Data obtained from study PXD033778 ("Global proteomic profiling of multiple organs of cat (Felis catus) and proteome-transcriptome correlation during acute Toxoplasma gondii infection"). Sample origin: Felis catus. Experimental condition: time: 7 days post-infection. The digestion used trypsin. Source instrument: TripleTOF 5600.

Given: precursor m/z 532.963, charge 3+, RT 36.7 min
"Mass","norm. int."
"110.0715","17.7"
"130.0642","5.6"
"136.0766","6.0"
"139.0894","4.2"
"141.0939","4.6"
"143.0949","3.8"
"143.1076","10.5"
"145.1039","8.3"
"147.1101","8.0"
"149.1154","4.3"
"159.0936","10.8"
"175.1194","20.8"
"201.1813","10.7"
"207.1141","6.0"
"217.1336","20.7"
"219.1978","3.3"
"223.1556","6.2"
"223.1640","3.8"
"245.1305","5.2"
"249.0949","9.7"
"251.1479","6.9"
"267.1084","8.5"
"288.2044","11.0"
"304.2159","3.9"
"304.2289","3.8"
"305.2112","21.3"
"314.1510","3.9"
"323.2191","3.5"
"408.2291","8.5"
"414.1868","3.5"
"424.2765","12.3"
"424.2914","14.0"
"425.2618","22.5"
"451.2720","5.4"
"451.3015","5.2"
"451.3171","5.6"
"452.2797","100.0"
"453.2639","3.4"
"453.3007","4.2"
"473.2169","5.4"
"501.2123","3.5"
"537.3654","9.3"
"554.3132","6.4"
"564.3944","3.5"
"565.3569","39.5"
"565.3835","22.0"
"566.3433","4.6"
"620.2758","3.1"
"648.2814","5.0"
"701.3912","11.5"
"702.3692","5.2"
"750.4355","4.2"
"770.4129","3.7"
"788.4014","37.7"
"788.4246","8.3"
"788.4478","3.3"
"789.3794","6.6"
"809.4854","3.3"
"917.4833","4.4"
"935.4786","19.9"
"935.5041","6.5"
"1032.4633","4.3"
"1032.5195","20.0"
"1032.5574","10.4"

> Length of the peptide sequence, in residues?
Number of residues: 10.

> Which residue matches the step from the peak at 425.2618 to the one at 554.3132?
Gap 129.0514: glutamate (E), residue mass 129.0426.

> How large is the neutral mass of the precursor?
1595.867 Da, which is the difference m/z − 1.00728 multiplied by 3.

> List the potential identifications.
[iTRAQ8plex]-FLPFSFEHIR
Est. probability: 0.99
Also possible: -

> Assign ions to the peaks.
immonium H: 110.07
y1: 175.12
PF-CO internal: 217.13
HI-CO internal: 223.16
PF internal: 245.13
HI internal: 251.15
EH internal: 267.11
y2: 288.20
tag ion: 305.21
y3-NH3: 408.23
a1: 424.29
y3: 425.26
b1: 452.28
SFEH internal: 501.21
a2: 537.37
y4: 554.31
b2: 565.36
y6: 788.40
b4: 809.49
y7: 935.48
y8: 1032.52